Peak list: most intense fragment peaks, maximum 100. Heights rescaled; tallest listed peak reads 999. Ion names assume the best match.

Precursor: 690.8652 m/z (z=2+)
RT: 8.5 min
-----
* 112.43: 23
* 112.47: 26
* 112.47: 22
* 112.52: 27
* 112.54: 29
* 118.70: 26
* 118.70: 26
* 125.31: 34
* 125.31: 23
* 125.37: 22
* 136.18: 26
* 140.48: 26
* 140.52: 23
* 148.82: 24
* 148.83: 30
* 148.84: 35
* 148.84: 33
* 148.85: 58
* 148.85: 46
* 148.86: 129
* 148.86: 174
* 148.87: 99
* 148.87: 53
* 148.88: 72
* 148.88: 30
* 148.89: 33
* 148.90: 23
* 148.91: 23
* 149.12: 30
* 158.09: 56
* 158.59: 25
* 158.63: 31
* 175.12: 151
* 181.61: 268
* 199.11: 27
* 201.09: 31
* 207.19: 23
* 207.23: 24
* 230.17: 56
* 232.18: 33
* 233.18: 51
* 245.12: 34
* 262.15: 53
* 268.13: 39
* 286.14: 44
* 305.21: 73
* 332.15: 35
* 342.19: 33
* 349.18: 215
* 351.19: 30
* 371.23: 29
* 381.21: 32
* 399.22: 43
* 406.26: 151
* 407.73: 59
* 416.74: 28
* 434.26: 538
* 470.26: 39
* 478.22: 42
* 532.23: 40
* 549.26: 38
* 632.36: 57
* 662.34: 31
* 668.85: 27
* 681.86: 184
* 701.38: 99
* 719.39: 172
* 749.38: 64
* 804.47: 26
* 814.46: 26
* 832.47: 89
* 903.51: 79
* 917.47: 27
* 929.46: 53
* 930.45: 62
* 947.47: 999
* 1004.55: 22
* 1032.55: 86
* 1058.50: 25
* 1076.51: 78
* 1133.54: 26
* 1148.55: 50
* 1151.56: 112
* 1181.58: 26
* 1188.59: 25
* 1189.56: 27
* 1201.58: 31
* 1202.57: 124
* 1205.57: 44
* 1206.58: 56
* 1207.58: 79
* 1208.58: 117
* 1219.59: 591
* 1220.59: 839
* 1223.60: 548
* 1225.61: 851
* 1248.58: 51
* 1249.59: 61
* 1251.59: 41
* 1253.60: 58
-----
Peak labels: 947.47 (y(9)) | 434.26 (b(1)) | 349.18 (y(3)) | 681.86 (precursor-H2O++) | 719.39 (b(4)) | 406.26 (a(1)) | 175.12 (y(1)) | 701.38 (b(4)-H2O) | 832.47 (b(5)) | 1032.55 (b(7)) | 903.51 (b(6)) | 305.21 (intact tag) | 749.38 (y(7)) | 930.45 (y(9)-NH3) | 632.36 (b(3)) | 158.09 (y(1)-NH3) | 929.46 (y(9)-H2O) | 262.15 (y(2)) | 286.14 (int PTS) | 399.22 (int PTSI) | 478.22 (y(4)) | 532.23 (y(5)-NH3) | 268.13 (int PTS-H2O) | 470.26 (int PTSIA) | 549.26 (y(5)) | 332.15 (y(3)-NH3) | 245.12 (y(2)-NH3) | 662.34 (y(6)) | 804.47 (a(5)) | 814.46 (b(5)-H2O)
Top candidate: [+304.2071]-EPTSIAESSR (confidence 99%)
Molecular formula: C51[13C]7H98N14[15N]2O22; Calculated mass: 1379.7217 Da; From protein: Palmitoyltransferase ZDHHC5 (ZDHHC5, Q9C0B5); Species: Homo sapiens; Neutral mass: 1379.716 Da; Stretches of unproven order: P2-T3

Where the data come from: The sample material stems from Homo sapiens. Sample conditions: material: Merkel cell carcinoma cells. Protease for the digest: trypsin. Note that the data were acquired on Orbitrap Eclipse with HCD fragmentation.